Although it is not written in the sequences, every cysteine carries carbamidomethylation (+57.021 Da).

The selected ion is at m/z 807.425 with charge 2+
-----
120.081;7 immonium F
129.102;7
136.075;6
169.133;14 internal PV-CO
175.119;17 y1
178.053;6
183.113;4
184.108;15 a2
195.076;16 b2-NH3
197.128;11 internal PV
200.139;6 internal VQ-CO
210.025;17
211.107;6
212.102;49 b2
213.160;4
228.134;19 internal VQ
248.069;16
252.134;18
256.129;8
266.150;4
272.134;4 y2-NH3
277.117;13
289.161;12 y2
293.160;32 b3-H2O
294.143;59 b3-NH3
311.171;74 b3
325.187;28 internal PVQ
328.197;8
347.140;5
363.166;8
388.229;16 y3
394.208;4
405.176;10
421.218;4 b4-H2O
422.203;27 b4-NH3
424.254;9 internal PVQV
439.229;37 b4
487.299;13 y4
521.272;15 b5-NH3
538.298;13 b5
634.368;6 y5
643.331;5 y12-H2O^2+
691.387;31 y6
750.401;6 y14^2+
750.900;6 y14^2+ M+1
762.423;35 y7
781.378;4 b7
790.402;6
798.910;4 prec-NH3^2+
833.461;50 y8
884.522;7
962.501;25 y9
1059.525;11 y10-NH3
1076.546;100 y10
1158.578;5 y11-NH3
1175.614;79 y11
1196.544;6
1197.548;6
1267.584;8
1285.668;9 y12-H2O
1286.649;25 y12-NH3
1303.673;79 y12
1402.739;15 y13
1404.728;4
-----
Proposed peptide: NPVQVNEAAGFVVNR
Certainty: 0.99
Modified residues: none | Elemental formula: C70H112N22O22 | Theoretical neutral mass: 1612.8322 Da | Matched intensity: 84% | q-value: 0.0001

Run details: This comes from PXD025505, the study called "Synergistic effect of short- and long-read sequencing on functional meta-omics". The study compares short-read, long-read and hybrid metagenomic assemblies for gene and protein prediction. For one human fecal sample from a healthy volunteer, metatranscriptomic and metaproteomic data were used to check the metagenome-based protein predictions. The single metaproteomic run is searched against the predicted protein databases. Sample details: organism: human gut metagenome; material: feces; clinical group: healthy; extract: protein fraction from sequential DNA/RNA/protein extraction, in-gel tryptic digest. Digestion: trypsin. Mass spectrometer: Q Exactive HF.